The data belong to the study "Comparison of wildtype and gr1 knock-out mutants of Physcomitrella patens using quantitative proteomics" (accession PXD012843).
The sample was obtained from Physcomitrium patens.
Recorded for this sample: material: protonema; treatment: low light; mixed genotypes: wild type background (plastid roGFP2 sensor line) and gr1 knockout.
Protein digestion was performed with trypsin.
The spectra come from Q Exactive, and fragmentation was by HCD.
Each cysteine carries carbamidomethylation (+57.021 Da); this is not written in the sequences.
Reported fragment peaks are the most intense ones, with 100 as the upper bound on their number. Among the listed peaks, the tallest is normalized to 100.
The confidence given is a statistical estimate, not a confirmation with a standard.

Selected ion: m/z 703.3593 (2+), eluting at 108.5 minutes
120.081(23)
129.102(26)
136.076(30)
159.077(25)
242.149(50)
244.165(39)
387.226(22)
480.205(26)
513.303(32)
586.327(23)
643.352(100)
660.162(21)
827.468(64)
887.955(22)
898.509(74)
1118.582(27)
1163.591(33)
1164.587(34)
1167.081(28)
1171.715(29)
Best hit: SAEGYAAIGGGSPLR (90%)
Mods: none; Molecular formula: C60H96N18O21; Monoisotopic mass: 1404.6997 Da; Precursor error: +3.1 ppm; Explained intensity: 54%; Backbone bonds with an ion: 6 of 14; Neutral mass: 1404.704 Da
What each peak is: [(136.076, "imm Y"), (159.077, "b2"), (242.149, "AIG internal"), (586.327, "y6"), (643.352, "y7"), (827.468, "y9"), (898.509, "y10"), (1118.582, "y12")]